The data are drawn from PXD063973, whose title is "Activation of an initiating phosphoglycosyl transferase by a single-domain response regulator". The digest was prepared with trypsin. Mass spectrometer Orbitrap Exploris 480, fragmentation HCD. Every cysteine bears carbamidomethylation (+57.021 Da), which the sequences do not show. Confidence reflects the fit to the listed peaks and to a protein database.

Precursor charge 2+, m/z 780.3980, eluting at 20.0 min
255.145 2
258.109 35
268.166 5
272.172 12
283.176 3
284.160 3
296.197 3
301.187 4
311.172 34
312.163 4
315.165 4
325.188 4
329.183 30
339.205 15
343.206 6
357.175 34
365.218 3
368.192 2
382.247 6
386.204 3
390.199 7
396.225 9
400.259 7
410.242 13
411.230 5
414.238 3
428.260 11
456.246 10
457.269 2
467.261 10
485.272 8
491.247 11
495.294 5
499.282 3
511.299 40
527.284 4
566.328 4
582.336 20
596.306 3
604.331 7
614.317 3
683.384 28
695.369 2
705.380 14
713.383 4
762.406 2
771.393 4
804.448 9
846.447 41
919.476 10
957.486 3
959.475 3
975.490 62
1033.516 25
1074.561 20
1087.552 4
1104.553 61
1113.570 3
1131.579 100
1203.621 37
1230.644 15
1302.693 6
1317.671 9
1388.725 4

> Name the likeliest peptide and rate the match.
GAEVVANDVTLTGDAK (very strong)

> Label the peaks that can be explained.
390.20: y4 | 491.25: y5 | 604.33: y6 | 705.38: y7 | 804.45: y8 | 919.48: y9 | 1033.52: y10 | 1104.55: y11 | 1203.62: y12 | 1302.69: y13 | 258.11: b3 | 357.18: b4 | 456.25: b5 | 527.28: b6 | 315.17: y3-H2O | 329.18: a4 | 771.39: parent-H2O 2+